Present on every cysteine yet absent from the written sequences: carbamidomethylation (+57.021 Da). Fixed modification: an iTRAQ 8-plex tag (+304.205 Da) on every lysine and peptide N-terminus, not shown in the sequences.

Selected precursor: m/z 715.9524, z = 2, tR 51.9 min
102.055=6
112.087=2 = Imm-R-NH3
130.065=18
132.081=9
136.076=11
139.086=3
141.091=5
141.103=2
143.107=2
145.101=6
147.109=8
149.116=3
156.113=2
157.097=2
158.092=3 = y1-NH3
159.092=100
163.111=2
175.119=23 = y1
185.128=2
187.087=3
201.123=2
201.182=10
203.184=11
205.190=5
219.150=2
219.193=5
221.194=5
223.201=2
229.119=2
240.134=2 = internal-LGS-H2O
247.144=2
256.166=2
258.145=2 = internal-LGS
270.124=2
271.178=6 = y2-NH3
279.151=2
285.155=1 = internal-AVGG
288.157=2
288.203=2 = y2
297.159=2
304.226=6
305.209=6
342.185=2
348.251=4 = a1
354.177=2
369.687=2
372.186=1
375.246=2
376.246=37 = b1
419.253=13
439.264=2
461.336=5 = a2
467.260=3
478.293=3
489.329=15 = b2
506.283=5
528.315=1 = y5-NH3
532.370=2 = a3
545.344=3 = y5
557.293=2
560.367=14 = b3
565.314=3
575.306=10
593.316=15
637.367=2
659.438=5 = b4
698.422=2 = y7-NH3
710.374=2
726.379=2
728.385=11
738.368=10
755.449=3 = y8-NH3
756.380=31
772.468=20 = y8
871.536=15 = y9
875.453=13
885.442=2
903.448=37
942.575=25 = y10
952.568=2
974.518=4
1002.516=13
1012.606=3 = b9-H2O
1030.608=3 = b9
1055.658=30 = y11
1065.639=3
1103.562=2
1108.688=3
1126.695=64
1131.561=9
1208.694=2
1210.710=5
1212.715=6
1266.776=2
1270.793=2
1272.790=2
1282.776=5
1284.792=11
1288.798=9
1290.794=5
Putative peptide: ALAVGGLGSIIR (99%)
PTMs: only the fixed ones | Molecular formula: C57[13C]7H115N18[15N]O17 | Precursor error: -1.5 ppm | Explained intensity: 28% | Backbone bonds with an ion: 8 of 11 | Protein match: Actin-related protein 2/3 complex subunit 5 (arpc5l, H9TKZ4) | Protein positions: 134-145 | Taxon: Capra hircus | Observed mass: 1429.890 Da | Stretches of unproven order: G5-L7, G8-S9

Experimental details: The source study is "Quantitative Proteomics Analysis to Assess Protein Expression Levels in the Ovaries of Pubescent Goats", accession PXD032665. This one is from Capra hircus. Recorded for this sample: strain: Anhui white goat; material: ovary; itraq mix: prepubertal and pubertal ovaries. The proteins underwent trypsin digestion. Recorded on Q Exactive HF.